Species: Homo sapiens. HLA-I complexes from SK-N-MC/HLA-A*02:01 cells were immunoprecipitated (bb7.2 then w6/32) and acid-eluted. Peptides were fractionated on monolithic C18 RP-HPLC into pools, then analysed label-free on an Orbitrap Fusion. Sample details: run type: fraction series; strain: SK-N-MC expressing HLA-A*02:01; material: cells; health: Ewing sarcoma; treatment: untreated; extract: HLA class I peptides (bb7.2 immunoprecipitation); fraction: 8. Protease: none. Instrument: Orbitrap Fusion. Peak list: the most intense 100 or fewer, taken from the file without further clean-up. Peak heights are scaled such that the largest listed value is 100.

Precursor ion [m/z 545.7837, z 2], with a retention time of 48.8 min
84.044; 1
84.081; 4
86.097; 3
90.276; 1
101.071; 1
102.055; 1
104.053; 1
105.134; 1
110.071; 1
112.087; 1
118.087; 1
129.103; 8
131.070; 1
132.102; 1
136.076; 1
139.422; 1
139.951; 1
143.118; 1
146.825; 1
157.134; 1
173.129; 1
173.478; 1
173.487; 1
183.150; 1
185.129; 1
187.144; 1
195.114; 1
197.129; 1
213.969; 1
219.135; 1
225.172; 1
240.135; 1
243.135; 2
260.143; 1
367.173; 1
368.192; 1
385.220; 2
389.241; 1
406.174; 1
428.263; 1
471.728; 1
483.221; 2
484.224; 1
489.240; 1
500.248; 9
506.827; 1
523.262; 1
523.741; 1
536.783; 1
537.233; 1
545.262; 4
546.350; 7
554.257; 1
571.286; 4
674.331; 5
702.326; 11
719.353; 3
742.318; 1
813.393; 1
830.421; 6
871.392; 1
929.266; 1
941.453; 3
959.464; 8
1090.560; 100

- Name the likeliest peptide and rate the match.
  {"RIDDAMKEL": 0.99}

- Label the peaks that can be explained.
  132.102 [y1 +L], 389.241 [y3 +KE], 385.220 [b3 +RID], 500.248 [b4 +D], 571.286 [b5 +A], 702.326 [b6 +M], 830.421 [b7 +K], 959.464 [b8 +E], 243.135 [y2-H2O], 368.192 [b3-NH3], 483.221 [b4-NH3], 554.257 [b5-NH3], 813.393 [b7-NH3], 941.453 [b8-H2O], 674.331 [a6], 536.783 [prec-H2O^2], 1090.560 [prec], 84.044 [imm(E-H2O)], 84.081 [imm(K-NH3)], 86.097 [imm(L/I)], 102.055 [imm(E)], 104.053 [imm(M)], 112.087 [imm(R-NH3)], 484.224 [b4-NH3 isotope]

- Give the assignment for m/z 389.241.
  The signal at m/z 389.241 is annotated y3: the last 3 residues (KEL), charge 1+.

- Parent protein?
  High affinity cGMP-specific 3',5'-cyclic phosphodiesterase 9A (PDE9A, O76083), residues 555 to 563.

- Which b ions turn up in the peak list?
  b3, b4, b5, b6, b7 and b8.

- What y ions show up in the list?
  y1 and y3.